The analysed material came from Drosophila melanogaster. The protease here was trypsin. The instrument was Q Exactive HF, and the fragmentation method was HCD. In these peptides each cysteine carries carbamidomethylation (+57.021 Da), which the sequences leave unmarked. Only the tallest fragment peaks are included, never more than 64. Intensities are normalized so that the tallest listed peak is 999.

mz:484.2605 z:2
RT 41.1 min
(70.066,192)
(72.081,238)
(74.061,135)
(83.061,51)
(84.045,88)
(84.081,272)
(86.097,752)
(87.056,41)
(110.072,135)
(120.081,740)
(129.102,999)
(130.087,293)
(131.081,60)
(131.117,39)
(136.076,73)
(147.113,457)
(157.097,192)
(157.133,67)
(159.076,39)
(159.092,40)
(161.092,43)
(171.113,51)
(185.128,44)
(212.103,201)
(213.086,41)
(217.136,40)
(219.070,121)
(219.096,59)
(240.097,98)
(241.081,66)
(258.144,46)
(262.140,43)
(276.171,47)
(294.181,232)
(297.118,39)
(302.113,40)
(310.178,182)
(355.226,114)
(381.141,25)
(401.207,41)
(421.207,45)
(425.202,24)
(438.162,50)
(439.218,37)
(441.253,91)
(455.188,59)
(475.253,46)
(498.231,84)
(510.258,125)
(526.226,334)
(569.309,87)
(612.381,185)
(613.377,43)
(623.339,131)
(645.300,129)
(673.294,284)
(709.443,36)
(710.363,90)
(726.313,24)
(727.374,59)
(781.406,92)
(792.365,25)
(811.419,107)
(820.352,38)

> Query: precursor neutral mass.
Using (m/z − 1.00728) × 2, the mass is 966.506 Da.

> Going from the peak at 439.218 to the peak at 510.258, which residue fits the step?
Gap: 71.040 | Match: alanine (A) | Residue mass: 71.037

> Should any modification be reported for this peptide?
No reportable modification.

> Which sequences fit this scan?
GVTSLAEYK
Confidence in the match: very strong

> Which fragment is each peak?
129.102: a(2)
86.097: Imm-L/I
147.113: y(1)
130.087: y(1)-NH3
84.081: Imm-K-NH3
72.081: Imm-V
157.097: b(2)
310.178: y(2)
74.061: Imm-T
623.339: y(5)
510.258: y(4)
811.419: y(7)
710.363: y(6)
84.045: Imm-E-H2O
136.076: Imm-Y
157.133: LA-CO internal
475.253: precursor-H2O 2+
258.144: b(3)
421.207: y(3)-H2O
185.128: LA internal
439.218: y(3)

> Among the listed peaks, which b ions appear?
b2 and b3.